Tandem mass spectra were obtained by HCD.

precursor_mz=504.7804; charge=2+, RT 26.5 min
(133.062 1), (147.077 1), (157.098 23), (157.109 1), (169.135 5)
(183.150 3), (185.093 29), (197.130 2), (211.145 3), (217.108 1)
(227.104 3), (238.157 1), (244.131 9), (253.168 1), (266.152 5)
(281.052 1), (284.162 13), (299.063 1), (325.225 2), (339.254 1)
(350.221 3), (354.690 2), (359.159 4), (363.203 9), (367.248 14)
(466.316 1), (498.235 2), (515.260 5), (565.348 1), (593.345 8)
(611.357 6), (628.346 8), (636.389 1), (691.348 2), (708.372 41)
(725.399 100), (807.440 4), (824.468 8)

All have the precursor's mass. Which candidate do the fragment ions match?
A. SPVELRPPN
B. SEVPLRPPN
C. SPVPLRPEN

Answer: C (SPVPLRPEN). Matched ions (b and y): 6 for A, 1 for B and 9 for C.

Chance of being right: 99%
Assignments: y1 133.062; y3 359.159; y4 515.260; y5 628.346; y6 725.399; y6++ 363.203; y7 824.468; b2 185.093; b3 284.162; y4-NH3 498.235; y6-NH3 708.372; y6-NH3++ 354.690; y7-NH3 807.440; b3-H2O 266.152; a2 157.098; int(PV-CO) 169.135; int(PL-CO) 183.150; int(PV) 197.130; int(PL) 211.145; int(PE) 227.104; int(PLR) 367.248; int(VPLR) 466.316; int(PLRPE) 593.345